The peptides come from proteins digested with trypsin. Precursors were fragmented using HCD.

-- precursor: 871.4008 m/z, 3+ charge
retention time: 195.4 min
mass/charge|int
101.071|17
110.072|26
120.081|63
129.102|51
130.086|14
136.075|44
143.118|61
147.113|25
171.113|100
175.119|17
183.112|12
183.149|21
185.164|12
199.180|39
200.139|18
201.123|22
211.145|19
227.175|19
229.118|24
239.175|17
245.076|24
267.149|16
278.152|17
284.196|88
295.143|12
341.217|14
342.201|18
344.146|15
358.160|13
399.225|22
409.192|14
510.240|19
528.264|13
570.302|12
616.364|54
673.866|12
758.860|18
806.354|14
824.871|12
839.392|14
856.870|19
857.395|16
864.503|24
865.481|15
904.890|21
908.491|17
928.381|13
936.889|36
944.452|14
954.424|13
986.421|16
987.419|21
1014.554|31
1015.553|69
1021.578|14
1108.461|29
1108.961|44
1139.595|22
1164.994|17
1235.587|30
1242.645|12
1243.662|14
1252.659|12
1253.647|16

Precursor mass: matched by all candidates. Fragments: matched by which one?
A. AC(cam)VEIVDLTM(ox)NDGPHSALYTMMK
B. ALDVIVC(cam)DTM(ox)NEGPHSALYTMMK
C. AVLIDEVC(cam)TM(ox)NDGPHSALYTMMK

Candidate C, AVLIDEVC(cam)TM(ox)NDGPHSALYTMMK. Matched b and y ions: 8 for A, 7 for B and 14 for C.

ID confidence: very high, 99%
Identified fragments:
H immonium 110.072
y1-H2O+ 129.102
y1-NH3+ 130.086
Y immonium 136.075
a2+ 143.118
y1+ 147.113
b2+ 171.113
y2+ 278.152
b3+ 284.196
internal LID 342.201
internal DEV 344.146
internal IDE 358.160
y3+ 409.192
y4+ 510.240
y14++ 806.354
y15-CH4SO++ 824.871
y15++ 856.870
b17-H2O++ 904.890
y16-NH3++ 928.381
y16++ 936.889
y8+ 944.452
y17-CH4SO++ 954.424
y17++ 986.421
y19++ 1108.461
y19++ isotope 1108.961
y20++ 1164.994
y11+ 1235.587